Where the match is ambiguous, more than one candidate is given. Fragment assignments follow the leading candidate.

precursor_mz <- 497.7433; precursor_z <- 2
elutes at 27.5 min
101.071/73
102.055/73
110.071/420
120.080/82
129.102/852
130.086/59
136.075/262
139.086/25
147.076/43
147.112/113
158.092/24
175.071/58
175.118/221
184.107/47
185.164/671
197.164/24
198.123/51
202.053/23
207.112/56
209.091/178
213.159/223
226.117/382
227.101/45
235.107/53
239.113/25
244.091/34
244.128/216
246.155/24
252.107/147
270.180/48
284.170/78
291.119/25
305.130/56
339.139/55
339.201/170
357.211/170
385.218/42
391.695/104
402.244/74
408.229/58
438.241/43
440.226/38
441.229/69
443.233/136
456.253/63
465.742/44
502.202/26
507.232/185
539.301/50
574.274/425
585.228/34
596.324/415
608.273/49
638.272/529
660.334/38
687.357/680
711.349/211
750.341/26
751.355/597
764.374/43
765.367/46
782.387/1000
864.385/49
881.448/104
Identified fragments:
mz,ion
158.092,y1-NH3
175.118,y1
226.117,b2-H2O
227.101,b2-NH3
244.128,b2
246.155,y2
339.201,b3-H2O
357.211,b3
408.229,y7-CH4SO++
440.226,y7++
443.233,y4-CH4SO
465.742,p-CH4SO++
507.232,y4
574.274,y5-CH4SO
638.272,y5
687.357,y6-CH4SO
751.355,y6
Candidate sequences:
1. DKLMNM(ox)AR [very strong]
Mods: oxidation on M6 | Elemental formula: C39H71N13O13S2 | Matched intensity: 38% | Bond coverage: 6 of 7 | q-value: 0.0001 | Organism: Vibrio cholerae | Precursor neutral mass: 993.472 Da | Order taken from the database: N5-M6

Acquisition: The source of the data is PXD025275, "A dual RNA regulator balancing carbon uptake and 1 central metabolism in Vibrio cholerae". Sample origin: Vibrio cholerae O1 biovar El Tor str. N16961. Recorded for this sample: material: cell lysate immunoprecipitate; genotype: wild type with SPA-tagged vcdP over-expression plasmid; treatment: anti-FLAG pull-down; medium: LB; time: mid-log phase. Cleavage enzyme: trypsin. The instrument was Q Exactive Plus, and the fragmentation method was HCD.